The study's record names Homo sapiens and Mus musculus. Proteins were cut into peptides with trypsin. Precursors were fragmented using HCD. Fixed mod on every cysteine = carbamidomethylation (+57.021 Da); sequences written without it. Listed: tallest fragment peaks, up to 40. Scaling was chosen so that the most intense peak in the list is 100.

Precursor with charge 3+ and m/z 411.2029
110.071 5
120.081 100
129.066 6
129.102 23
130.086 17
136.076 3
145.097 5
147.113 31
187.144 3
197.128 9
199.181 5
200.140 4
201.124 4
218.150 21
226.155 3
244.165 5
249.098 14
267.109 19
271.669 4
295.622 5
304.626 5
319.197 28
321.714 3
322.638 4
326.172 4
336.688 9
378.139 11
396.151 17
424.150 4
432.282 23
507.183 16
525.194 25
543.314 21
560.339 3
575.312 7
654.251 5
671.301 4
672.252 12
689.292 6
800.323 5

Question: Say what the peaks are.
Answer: y1+ +K at 147.113, y2+ +A at 218.150, y3+ +T at 319.197, y4+ +I at 432.282, y5+ +Q at 560.339, b2+ +EH at 267.109, b3+ +E at 396.151, b4+ +E at 525.194, b6+ +FQ at 800.323, y1-H2O+ at 129.102, y1-NH3+ at 130.086, y2-H2O+ at 200.140, y2-NH3+ at 201.124, y5-NH3+ at 543.314, y5-H2O++ at 271.669, b2-H2O+ at 249.098, b3-H2O+ at 378.139, b4-H2O+ at 507.183, b5-H2O+ at 654.251, immonium H at 110.071, immonium F at 120.081

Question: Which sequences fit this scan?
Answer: EHEEFQITAK (prob. 99%)

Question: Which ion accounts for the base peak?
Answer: That's immonium F at m/z 120.081, in other words the immonium ion of phenylalanine.

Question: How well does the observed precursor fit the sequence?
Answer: That is an error of -1.0 ppm, since the calculated m/z is 411.2033.

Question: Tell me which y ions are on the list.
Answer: y1, y2, y3, y4 and y5.